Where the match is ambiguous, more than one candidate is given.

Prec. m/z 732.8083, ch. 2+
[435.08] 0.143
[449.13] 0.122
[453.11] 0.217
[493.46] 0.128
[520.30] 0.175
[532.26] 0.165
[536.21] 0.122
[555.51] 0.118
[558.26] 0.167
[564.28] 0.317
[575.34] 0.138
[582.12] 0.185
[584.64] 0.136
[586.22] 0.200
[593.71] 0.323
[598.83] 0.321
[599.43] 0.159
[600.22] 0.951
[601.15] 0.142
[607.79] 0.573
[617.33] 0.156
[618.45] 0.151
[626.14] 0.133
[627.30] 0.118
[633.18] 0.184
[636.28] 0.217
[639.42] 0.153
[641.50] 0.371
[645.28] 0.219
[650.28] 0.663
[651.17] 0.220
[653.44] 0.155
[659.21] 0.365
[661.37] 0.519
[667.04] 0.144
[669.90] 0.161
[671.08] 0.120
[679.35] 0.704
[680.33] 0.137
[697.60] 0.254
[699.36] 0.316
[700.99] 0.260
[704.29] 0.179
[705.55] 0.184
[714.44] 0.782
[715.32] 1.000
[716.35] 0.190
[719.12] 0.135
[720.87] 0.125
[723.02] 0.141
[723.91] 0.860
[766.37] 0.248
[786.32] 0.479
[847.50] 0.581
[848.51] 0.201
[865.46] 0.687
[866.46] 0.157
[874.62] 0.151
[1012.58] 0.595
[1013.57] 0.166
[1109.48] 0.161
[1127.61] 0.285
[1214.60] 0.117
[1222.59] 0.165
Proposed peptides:
1) NQIHSVSVM(ox)DSCE	0.99
Modified residues: oxidation on M9
Elemental formula: C57H93N17O24S2
Explained intensity: 46%
Taxon: Grouper iridovirus
Precursor neutral mass: 1463.602 Da
Order not shown by the fragments: N1-Q2, H4-V6, C12-E13
Identified fragments: y4 = 453.11 | b10^2+ = 564.28 | y5 = 600.22 | y5 M+1 = 601.15 | b11^2+ = 607.79 | b6-H2O = 661.37 | b6 = 679.35 | b6 M+1 = 680.33 | y6 = 699.36 | p-H2O^2+ = 723.91 | b7 = 766.37 | y7 = 786.32 | b8-H2O = 847.50 | b8 = 865.46 | b8 M+1 = 866.46 | b9 = 1012.58 | b9 M+1 = 1013.57 | y10 = 1109.48 | b10 = 1127.61 | b11 = 1214.60 | y11 = 1222.59

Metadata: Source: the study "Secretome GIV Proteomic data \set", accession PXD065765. The sample material stems from Grouper iridovirus. The sample: strain: grouper kidney (GK) cell line; material: culture supernatant (secretome); treatment: Grouper iridovirus infection; dose: MOI 0.1; time: 24 hours post infection; extract: 0.1 µm filtered, 3 kDa concentrated supernatant proteins. Digestion enzyme: trypsin. Instrument = LTQ Orbitrap Velos; fragmentation = CID. Fragment m/z values are accurate only to about 0.5.